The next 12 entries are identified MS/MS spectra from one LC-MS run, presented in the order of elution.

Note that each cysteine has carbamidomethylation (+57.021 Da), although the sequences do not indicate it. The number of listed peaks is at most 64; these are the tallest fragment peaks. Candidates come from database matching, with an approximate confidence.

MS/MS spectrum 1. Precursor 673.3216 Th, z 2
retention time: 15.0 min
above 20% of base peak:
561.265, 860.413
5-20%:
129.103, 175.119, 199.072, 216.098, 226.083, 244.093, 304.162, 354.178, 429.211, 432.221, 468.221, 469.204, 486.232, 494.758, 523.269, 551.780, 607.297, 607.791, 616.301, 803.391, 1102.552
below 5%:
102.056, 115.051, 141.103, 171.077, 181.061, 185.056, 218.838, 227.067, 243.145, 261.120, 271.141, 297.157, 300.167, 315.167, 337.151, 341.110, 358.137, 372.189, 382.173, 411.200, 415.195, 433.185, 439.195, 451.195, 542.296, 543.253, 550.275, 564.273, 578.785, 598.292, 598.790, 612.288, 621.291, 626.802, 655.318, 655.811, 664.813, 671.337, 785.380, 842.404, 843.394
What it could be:
1. NEK[GG]GEIEQER (99%)
Molecular formula: C53H88N18O23 | Precursor error: +1.2 ppm | Residues the ladder does not order: E5-I6
What each peak is: {"y7": 860.413, "y4": 561.265, "b3": 486.232, "y8²⁺": 551.780, "y1": 175.119, "y3": 432.221, "a2": 216.098, "y8": 1102.552, "y6": 803.391, "b2": 244.093, "b3-NH3": 469.204, "internal-EK[GG]-H2O": 354.178, "y9²⁺": 616.301, "y2": 304.162, "internal-EK[GG]G": 429.211, "b2-H2O": 226.083, "b3-H2O": 468.221, "y9-NH3²⁺": 607.791, "y9-H2O²⁺": 607.297, "internal-EK[GG]G-H2O": 411.200, "immonium E": 102.056, "b4": 543.253, "internal-EK[GG]": 372.189, "b6": 785.380, "y7-H2O": 842.404, "y7-NH3": 843.394, "internal-K[GG]G": 300.167, "y3-NH3": 415.195, "internal-K[GG]GEI": 542.296, "b2-NH3": 227.067, "p-NH3²⁺": 664.813}

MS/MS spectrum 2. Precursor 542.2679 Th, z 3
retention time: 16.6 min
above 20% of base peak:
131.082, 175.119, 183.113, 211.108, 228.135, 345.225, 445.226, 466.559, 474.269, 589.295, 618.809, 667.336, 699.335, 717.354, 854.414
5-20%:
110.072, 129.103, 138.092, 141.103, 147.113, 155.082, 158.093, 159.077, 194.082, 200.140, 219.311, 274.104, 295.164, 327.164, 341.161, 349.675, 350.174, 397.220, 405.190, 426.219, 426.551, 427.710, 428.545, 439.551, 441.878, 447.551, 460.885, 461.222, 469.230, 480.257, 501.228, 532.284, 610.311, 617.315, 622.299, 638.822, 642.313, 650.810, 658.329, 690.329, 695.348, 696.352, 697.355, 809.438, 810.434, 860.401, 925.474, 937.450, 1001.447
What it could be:
1. LNPGK[GG]M[Oxidation]HQDEGLR (99%)
Molecular formula: C66H109N23O23S | Precursor error: +1.9 ppm | Residues the ladder does not order: L1-N2, G11-L12
What each peak is: {"y11-CH4SO²⁺": 667.336, "y11²⁺": 699.335, "y11³⁺": 466.559, "b2": 228.135, "y4": 474.269, "b2-NH3": 211.108, "y1": 175.119, "y3": 345.225, "y5": 589.295, "y7": 854.414, "y6": 717.354, "y10-CH4SO²⁺": 618.809, "y8-CH4SO": 937.450, "y10²⁺": 650.810, "a2": 200.140, "internal-PGK[GG]": 397.220, "y9²⁺": 622.299, "y6-H2O²⁺": 350.174, "immonium H": 110.072, "y11-H2O²⁺": 690.329, "internal-PG": 155.082, "y7²⁺": 427.710, "y1-NH3": 158.093, "y8": 1001.447, "y8-CH4SO²⁺": 469.230, "y8²⁺": 501.228}

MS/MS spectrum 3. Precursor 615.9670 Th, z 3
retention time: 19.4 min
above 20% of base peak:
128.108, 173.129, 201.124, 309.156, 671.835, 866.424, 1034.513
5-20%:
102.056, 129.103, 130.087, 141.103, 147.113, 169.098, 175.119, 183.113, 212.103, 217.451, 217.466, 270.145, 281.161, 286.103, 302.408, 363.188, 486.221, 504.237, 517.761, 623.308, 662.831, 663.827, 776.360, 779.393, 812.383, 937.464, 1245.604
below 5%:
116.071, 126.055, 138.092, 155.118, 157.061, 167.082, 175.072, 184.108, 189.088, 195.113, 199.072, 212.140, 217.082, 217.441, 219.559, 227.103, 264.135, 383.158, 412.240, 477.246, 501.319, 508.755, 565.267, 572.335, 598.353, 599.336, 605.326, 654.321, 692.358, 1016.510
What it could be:
1. VTSSEPPNPASSSK[GG]SEK (99%)
Molecular formula: C75H124N22O32 | Precursor error: +2.1 ppm | Residues the ladder does not order: V1-T2, S3-E5, P7-N8, S15-E16
What each peak is: {"y12²⁺": 671.835, "a2": 173.129, "y7": 866.424, "internal-PPN": 309.156, "b2": 201.124, "y9": 1034.513, "internal-PN": 212.103, "y9²⁺": 517.761, "b8": 812.383, "b2-H2O": 183.113, "internal-PA-CO": 141.103, "y6": 779.393, "y11²⁺": 623.308, "internal-PA": 169.098, "y12-H2O²⁺": 662.831, "y3": 363.188, "y1-H2O": 129.103, "y11": 1245.604, "y8": 937.464, "y1": 147.113, "b3-H2O": 270.145, "y1-NH3": 130.087, "immonium E": 102.056, "b5-H2O": 486.221, "b5": 504.237, "internal-SE-H2O": 199.072, "internal-SS-H2O": 157.061, "internal-PN-CO": 184.108, "internal-EP": 227.103, "internal-PPNPA": 477.246, "y9-H2O²⁺": 508.755, "internal-TS": 189.088, "internal-SE": 217.082, "y5": 692.358, "internal-SS": 175.072, "y9-H2O": 1016.510, "internal-PP": 195.113, "y4": 605.326}

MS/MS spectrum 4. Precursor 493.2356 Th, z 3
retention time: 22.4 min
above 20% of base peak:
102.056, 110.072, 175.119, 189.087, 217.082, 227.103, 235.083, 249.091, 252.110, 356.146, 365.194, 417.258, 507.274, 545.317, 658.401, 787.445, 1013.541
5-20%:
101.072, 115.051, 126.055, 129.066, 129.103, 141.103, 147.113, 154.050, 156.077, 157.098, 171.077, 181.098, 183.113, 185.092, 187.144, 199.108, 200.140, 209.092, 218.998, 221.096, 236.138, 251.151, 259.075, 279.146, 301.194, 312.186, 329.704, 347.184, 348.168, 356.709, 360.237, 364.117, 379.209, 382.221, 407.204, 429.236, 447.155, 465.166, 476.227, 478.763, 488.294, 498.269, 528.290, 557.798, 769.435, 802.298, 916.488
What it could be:
1. SEM[Oxidation]TPEELQK[GG]R (99%)
Molecular formula: C59H100N18O24S | Precursor error: -2.0 ppm | Residues the ladder does not order: S1-E2
What each peak is: {"y3": 545.317, "a2": 189.087, "y4": 658.401, "y7²⁺": 507.274, "y1": 175.119, "immonium E": 102.056, "y2": 417.258, "b2": 217.082, "y5": 787.445, "y7": 1013.541, "internal-PEE": 356.146, "b4": 465.166, "y6": 916.488, "immonium Q": 101.072, "y3-NH3": 528.290, "b3": 364.117, "b4-H2O": 447.155, "y7-H2O²⁺": 498.269, "b7-H2O": 802.298, "y5-H2O": 769.435, "y8²⁺": 557.798, "y4²⁺": 329.704}

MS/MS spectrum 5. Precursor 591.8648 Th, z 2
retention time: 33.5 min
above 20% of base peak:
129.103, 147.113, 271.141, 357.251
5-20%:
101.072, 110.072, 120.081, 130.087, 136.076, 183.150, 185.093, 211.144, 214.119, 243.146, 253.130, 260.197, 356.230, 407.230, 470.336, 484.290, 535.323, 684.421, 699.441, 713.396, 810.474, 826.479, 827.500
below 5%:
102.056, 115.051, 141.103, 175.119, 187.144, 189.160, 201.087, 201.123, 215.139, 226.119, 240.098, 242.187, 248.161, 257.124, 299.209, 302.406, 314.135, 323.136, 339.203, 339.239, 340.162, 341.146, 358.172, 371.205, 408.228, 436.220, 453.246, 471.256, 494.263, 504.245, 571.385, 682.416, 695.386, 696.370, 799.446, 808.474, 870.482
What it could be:
1. LK[GG]QQTIPLK (99%)
Molecular formula: C53H95N15O15 | Precursor error: +1.6 ppm | Residues the ladder does not order: none
What each peak is: {"y3": 357.251, "y1": 147.113, "y1-H2O": 129.103, "y7": 827.500, "y1-NH3": 130.087, "internal-IP": 211.144, "internal-IP-CO": 183.150, "y2": 260.197, "y7-NH3": 810.474, "y8²⁺": 535.323, "b5": 713.396, "b2": 356.230, "b3": 484.290, "y4": 470.336, "immonium Q": 101.072, "y6": 699.441, "b6": 826.479, "y5": 571.385, "b6-H2O": 808.474, "internal-QQ": 257.124, "y3-H2O": 339.239, "b5-H2O": 695.386, "y2-H2O": 242.187, "internal-QQT": 358.172, "internal-TI-CO": 187.144, "y6-NH3": 682.416, "internal-QQT-H2O": 340.162, "internal-K[GG]Q": 371.205, "b5-NH3": 696.370, "internal-TI": 215.139, "b2-NH3": 339.203, "internal-QQTI": 471.256}

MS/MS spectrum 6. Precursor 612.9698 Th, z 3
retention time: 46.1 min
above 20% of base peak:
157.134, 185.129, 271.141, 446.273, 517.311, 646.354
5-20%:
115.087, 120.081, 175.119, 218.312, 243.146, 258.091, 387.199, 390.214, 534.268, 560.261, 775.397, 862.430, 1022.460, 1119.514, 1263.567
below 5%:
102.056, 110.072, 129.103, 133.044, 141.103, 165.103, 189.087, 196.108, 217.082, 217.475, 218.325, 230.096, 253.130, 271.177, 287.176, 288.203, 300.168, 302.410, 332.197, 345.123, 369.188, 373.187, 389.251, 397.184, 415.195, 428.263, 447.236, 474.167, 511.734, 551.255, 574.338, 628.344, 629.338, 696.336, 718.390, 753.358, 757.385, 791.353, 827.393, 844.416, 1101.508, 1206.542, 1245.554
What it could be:
1. AIFK[GG]GSPCSEEAGTLR (99%)
Molecular formula: C77H125N23O27S | Precursor error: +2.2 ppm | Residues the ladder does not order: A1-I2
What each peak is: {"a2": 157.134, "y5": 517.311, "b2": 185.129, "y4": 446.273, "y6": 646.354, "y8": 862.430, "immonium F": 120.081, "y10²⁺": 560.261, "y10": 1119.514, "y12": 1263.567, "internal-K[GG]GS": 387.199, "y1": 175.119, "y7": 775.397, "internal-FK[GG]": 390.214, "internal-FK[GG]GS": 534.268, "internal-PC": 258.091, "y9": 1022.460, "internal-K[GG]G": 300.168, "y2": 288.203, "internal-SE": 217.082, "internal-PC-CO": 230.096, "immonium E": 102.056, "y11": 1206.542, "internal-FK[GG]G": 447.236, "immonium C(cam)": 133.044, "y10-H2O²⁺": 551.255, "y13²⁺": 753.358, "y3": 389.251, "b6": 718.390, "internal-SE-CO": 189.087, "internal-PCSE": 474.167, "y7-H2O": 757.385, "y12-H2O": 1245.554, "b3": 332.197, "y6-H2O": 628.344, "y8-H2O": 844.416, "y4-H2O": 428.263, "b4": 574.338, "y2-NH3": 271.177, "internal-K[GG]GS-H2O": 369.188, "y9²⁺": 511.734, "internal-SPC": 345.123, "y10-H2O": 1101.508}

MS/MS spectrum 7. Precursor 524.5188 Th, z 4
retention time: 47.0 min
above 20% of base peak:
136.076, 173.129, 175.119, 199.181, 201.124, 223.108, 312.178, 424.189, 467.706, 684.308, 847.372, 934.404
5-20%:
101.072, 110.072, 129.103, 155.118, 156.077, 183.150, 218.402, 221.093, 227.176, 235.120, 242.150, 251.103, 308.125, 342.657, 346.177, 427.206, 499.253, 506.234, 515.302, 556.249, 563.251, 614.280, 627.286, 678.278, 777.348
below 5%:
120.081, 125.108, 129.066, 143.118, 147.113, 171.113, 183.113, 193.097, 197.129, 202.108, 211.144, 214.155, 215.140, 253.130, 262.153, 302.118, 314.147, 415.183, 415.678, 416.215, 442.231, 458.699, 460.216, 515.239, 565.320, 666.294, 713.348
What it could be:
1. LLEEHAK[GG]LQAAVDGPM[Oxidation]DK (90%)
Molecular formula: C89H147N25O31S | Precursor error: +2.2 ppm | Residues the ladder does not order: E3-Q9, P15-D17
What each peak is: {"a2": 199.181, "immonium H": 110.072, "y6": 678.278, "y5": 563.251, "y5-CH4SO": 499.253, "y6-CH4SO": 614.280, "b2": 227.176, "y1-H2O": 129.103, "immonium Q": 101.072, "y4": 506.234, "y7": 777.348, "y1": 147.113, "y9²⁺": 460.216, "y4-CH4SO": 442.231, "y7-CH4SO": 713.348, "y10-H2O²⁺": 515.239}

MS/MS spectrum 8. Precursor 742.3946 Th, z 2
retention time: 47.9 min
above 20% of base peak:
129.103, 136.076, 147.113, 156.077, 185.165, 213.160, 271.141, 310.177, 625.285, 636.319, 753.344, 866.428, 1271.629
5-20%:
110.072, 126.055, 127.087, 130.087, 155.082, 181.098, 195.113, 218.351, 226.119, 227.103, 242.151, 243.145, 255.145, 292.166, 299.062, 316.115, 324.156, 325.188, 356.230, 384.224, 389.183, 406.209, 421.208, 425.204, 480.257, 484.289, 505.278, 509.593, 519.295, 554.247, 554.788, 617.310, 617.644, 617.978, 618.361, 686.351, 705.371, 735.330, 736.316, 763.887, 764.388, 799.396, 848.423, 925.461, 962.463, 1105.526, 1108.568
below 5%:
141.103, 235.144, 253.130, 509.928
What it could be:
1. LVYK[GG]LQAEDYK (99%)
Molecular formula: C68H106N16O21 | Precursor error: +1.9 ppm | Residues the ladder does not order: L1-V2
What each peak is: {"a2": 185.165, "y7": 866.428, "y2": 310.177, "immonium Y": 136.076, "b2": 213.160, "y5": 625.285, "y9²⁺": 636.319, "y1": 147.113, "y1-H2O": 129.103, "y6": 753.344, "y9": 1271.629, "y3": 425.204, "internal-YK[GG]": 406.209, "y8": 1108.568, "y6-NH3": 736.316, "y1-NH3": 130.087, "y4": 554.247, "internal-K[GG]L": 356.230, "y2-H2O": 292.166, "internal-YK[GG]L": 519.295, "y6-H2O": 735.330, "y8²⁺": 554.788, "y7-H2O": 848.423, "internal-LQ": 242.151, "internal-VYK[GG]": 505.278, "b4": 618.361, "internal-AED": 316.115, "internal-K[GG]LQ": 484.289}

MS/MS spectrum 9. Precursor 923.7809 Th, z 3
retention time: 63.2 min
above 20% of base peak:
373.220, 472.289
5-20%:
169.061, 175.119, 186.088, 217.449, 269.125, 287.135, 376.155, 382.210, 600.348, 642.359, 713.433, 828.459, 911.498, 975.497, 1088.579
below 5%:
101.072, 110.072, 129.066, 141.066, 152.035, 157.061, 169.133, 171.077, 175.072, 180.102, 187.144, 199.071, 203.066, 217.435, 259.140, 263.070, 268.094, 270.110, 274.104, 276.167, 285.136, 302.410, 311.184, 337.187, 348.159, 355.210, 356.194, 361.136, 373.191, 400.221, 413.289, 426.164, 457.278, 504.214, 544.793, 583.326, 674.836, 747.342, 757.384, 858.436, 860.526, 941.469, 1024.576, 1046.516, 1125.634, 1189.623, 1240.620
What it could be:
1. GQTLK[GG]DTTSSSSADSTIM[Oxidation]DIQVPTR (99%)
Molecular formula: C111H189N33O47S | Precursor error: +2.7 ppm | Residues the ladder does not order: G1-Q2, T8-S9, S10-D14
What each peak is: {"y3": 373.220, "y4": 472.289, "y5": 600.348, "y8": 975.497, "y7": 828.459, "y1": 175.119, "y6": 713.433, "y8-CH4SO": 911.498, "b2": 186.088, "b3": 287.135, "b3-H2O": 269.125, "b2-NH3": 169.061, "internal-IM[Oxidation]D": 376.155, "b4-H2O": 382.210, "b5": 642.359, "y9": 1088.579, "y3-NH3": 356.194, "y9-CH4SO": 1024.576, "internal-M[Oxidation]D": 263.070, "internal-SSAD": 361.136, "y9²⁺": 544.793, "y2": 276.167, "b6": 757.384, "internal-TLK[GG]": 457.278, "internal-SAD": 274.104, "y5-NH3": 583.326, "immonium Q": 101.072, "y10": 1189.623, "b4": 400.221, "b7": 858.436, "a3": 259.140, "b14²⁺": 747.342, "y3-H2O": 355.210, "internal-SS": 175.072, "b3-NH3": 270.110, "b9": 1046.516, "internal-DS": 203.066, "internal-M[Oxidation]DIQ": 504.214, "y10-CH4SO": 1125.634, "b8-H2O": 941.469, "internal-SS-H2O": 157.061}

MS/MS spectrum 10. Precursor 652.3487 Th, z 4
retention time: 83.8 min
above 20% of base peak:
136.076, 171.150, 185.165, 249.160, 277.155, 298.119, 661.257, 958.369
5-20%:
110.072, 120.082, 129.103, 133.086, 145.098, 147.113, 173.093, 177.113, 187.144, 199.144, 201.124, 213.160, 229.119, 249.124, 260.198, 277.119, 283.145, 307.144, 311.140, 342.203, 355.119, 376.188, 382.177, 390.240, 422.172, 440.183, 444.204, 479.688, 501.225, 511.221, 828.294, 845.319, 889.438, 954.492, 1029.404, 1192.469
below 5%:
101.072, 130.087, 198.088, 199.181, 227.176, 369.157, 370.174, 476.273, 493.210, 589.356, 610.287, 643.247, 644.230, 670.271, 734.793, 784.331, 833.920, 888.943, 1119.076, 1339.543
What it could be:
1. VVTAGSAILQK[GG]CHFYEVLSEIK (90%)
Molecular formula: C117H188N30O35S | Precursor error: +3.2 ppm | Residues the ladder does not order: T3-I8, L9-Q10, K11-V17, S19-E20
What each peak is: {"immonium Y": 136.076, "a2": 171.150, "b2": 199.144, "internal-FYE-H2O": 422.172, "internal-FYE": 440.183, "immonium F": 120.082, "y14²⁺": 954.492, "y1": 147.113, "internal-EVL": 342.203, "immonium H": 110.072, "y13-NH3²⁺": 889.438, "y2": 260.198, "y1-H2O": 129.103, "y12²⁺": 833.920, "y4": 476.273, "immonium Q": 101.072, "y1-NH3": 130.087, "y13-H2O²⁺": 888.943, "y5": 589.356}

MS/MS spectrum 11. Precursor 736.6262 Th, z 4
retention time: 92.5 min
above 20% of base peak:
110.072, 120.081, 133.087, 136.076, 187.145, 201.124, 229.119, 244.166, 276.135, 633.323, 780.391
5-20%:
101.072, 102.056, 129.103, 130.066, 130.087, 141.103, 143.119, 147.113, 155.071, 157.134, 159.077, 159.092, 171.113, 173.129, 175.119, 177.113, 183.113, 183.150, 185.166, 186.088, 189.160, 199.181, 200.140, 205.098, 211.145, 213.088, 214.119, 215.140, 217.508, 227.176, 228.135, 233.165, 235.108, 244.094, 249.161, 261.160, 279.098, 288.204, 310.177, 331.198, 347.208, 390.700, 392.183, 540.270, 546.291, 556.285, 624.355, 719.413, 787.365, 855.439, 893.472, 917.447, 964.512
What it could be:
1. EVVETFANK[GG]IGQSALYDALFSSQSPK (90%)
Molecular formula: C131H203N33O44 | Precursor error: +3.2 ppm | Residues the ladder does not order: E1-V2, V3-Y16, S22-Q23
What each peak is: {"immonium F": 120.081, "immonium Y": 136.076, "y7": 780.391, "y6": 633.323, "a2": 201.124, "b2": 229.119, "y2": 244.166, "internal-LF-CO": 233.165, "y1-H2O": 129.103, "y3": 331.198, "y1": 147.113, "y5": 546.291, "b3-H2O": 310.177, "immonium Q": 101.072, "internal-IG-CO": 143.119, "internal-LF": 261.160, "y8": 893.472, "y1-NH3": 130.087, "internal-YD": 279.098, "a1": 102.056, "internal-IG": 171.113, "internal-SA": 159.077, "internal-FS": 235.108, "internal-LYD": 392.183, "y9": 964.512, "y7²⁺": 390.700, "y10²⁺": 540.270, "internal-AN": 186.088}

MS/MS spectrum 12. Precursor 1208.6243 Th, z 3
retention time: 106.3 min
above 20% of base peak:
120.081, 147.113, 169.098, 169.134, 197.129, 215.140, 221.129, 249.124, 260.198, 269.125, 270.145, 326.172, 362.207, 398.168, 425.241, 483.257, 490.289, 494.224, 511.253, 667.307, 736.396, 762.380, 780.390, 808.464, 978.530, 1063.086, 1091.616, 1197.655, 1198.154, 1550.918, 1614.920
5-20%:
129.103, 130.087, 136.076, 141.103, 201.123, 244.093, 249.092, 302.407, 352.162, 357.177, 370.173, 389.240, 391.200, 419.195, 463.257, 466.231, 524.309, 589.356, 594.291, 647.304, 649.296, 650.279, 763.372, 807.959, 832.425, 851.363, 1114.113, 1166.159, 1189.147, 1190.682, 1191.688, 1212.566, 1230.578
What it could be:
1. TFITSDFM[Oxidation]TGIPATPGNEIPVEVVLK[GG]M[Oxidation]VTEIK (90%)
Molecular formula: C162H263N37O52S2 | Precursor error: -0.1 ppm | Residues the ladder does not order: T1-F2, S5-I11, P12-T14, P15-I19, P20-V23
What each peak is: {"b2": 249.124, "internal-PGNE": 398.168, "a2": 221.129, "y13": 1614.920, "internal-PGNEI": 511.253, "y21²⁺ M+1": 1198.154, "internal-PVE": 326.172, "internal-PGN": 269.125, "y13-CH4SO": 1550.918, "immonium F": 120.081, "y2": 260.198, "b3": 362.207, "y1": 147.113, "internal-PVEV": 425.241, "y21²⁺": 1197.655, "y8": 1091.616, "y4": 490.289, "internal-PAT": 270.145, "y18²⁺": 1063.086, "y7": 978.530, "y6": 736.396, "internal-TPGN": 370.173, "y1-H2O": 129.103, "b11": 1230.578, "y1-NH3": 130.087, "y9 M+1": 1191.688, "b4": 463.257, "y13²⁺": 807.959, "internal-PVEVV": 524.309, "y21-NH3²⁺": 1189.147, "b11-H2O": 1212.566, "internal-NEI": 357.177, "y3": 389.240, "b6-H2O": 647.304, "internal-M[Oxidation]TGI": 419.195, "y5": 589.356, "y9": 1190.682}

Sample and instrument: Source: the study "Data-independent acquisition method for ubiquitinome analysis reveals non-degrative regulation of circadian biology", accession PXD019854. Sample species: Homo sapiens. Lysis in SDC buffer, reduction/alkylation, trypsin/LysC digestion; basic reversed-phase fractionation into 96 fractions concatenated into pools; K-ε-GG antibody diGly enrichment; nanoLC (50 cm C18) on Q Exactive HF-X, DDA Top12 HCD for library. Conditions of this sample: strain: U2OS; material: cells; treatment: MG132 (proteasome inhibitor); dose: 10 µM; time: 4 h; medium: DMEM with 10% fetal bovine serum; extract: diGly (K-ε-GG) antibody enrichment; fraction: pool P2. Digestion: trypsin. These are HCD spectra.